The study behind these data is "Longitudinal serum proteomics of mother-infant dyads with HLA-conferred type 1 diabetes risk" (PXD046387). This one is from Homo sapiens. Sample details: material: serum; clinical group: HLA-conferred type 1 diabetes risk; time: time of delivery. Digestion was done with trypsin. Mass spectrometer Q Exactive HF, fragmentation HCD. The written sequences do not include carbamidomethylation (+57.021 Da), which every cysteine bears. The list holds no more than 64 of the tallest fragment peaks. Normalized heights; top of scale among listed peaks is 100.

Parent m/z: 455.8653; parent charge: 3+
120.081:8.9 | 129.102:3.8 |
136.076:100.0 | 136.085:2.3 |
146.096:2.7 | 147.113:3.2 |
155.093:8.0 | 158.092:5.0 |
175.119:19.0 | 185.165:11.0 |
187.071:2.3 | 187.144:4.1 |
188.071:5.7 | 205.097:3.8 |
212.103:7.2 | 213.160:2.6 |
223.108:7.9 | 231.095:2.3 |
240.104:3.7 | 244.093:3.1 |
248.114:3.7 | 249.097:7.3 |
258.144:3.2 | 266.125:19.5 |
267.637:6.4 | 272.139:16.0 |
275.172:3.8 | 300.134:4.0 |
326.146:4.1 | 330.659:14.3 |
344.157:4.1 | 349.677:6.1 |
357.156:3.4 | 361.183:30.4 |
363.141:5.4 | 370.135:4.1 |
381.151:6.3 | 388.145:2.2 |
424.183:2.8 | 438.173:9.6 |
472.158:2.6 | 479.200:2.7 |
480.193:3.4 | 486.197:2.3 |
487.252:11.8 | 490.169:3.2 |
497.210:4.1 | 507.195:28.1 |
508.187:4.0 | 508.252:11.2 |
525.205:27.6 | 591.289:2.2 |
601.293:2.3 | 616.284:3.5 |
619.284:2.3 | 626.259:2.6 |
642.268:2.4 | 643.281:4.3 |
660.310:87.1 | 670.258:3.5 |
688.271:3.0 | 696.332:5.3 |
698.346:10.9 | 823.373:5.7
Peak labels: 175.119 (y1); 361.183 (y3); 508.252 (y4); 591.289 (y5); 266.125 (b2); 381.151 (b3); 438.173 (b4); 525.205 (b5); 688.271 (b6); 158.092 (y1-17); 344.157 (y3-17); 660.310 (y6-18); 330.659 (y6-18^2); 823.373 (y7-18); 248.114 (b2-18); 249.097 (b2-17); 363.141 (b3-18); 507.195 (b5-18); 670.258 (b6-18); 497.210 (a5); 187.071 (internal GE); 205.097 (internal FG); 244.093 (internal QD); 388.145 (internal QDGS); 120.081 (imm. F); 136.076 (imm. Y)
Proposed sequence: HQDGSYST(-h2o)FGER
Match probability: 0.75
Lower-ranked matches: HQDGSYS(-h2o)TFGER 0.10
Positional isomers that this scan does not fully resolve.
From protein: Pregnancy zone protein (PZP, P20742); Residues: 1026-1037; Protein's organism: Homo sapiens